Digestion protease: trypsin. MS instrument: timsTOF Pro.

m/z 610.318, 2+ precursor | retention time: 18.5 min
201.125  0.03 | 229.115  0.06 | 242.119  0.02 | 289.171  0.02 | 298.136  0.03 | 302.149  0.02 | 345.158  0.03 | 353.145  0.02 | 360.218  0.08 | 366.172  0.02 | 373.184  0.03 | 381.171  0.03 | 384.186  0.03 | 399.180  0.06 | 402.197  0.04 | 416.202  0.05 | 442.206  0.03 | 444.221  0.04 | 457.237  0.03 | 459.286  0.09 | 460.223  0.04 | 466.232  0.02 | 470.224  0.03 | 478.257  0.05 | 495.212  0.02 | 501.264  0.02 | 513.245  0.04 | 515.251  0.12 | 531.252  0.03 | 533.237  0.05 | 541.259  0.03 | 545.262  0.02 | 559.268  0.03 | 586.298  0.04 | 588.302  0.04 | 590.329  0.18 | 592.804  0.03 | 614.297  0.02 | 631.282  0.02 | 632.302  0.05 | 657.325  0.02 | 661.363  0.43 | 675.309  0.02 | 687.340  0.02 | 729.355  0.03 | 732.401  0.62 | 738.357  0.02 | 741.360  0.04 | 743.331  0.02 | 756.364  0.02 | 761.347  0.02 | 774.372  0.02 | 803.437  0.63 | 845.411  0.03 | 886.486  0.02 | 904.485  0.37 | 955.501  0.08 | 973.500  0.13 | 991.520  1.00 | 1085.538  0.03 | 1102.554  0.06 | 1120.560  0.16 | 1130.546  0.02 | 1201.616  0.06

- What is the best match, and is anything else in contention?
  #1 VESTAAAMVAAAK | almost certain, 99%

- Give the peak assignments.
  360.218 y4 | 459.286 y5 | 590.329 y6 | 661.363 y7 | 732.401 y8 | 803.437 y9 | 904.485 y10 | 991.520 y11 | 1120.560 y12 | 229.115 b2 | 559.268 b6 | 761.347 b8 | 886.486 y10-H2O | 973.500 y11-H2O | 1102.554 y12-H2O | 298.136 b3-H2O | 399.180 b4-H2O | 470.224 b5-H2O | 541.259 b6-H2O | 743.331 b8-H2O | 201.125 a2 | 302.149 int AMV | 345.158 int AAAM

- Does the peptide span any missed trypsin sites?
  Count: 0.

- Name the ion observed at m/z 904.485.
  The ion y10 gives the peak at m/z 904.485; it corresponds to the last 10 residues (TAAAMVAAAK), charge 1+.

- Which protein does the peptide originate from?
  ATP synthase subunit 9, mitochondrial (PDIGIT_LOCUS383, A0A9W4XD21), residues 69 to 81.